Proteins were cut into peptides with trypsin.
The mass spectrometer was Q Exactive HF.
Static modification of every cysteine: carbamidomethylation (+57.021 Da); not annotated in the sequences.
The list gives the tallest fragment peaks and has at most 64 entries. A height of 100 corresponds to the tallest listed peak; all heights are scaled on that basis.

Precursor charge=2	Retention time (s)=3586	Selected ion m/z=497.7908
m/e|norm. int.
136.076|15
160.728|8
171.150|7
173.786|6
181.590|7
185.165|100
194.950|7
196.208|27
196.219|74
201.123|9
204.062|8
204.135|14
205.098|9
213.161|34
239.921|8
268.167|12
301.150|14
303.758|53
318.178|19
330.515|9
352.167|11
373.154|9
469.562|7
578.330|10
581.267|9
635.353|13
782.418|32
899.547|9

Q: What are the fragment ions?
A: 204.135 y2 +GK, 318.178 y3 +N, 578.330 y5 +FL, 635.353 y6 +G, 782.418 y7 +F, 213.161 b2 +LV, 301.150 y3-NH3, 185.165 a2, 205.098 int. FG, 352.167 int. FGF

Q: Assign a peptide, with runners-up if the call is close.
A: LVFGFLNGK (confidence 0.99)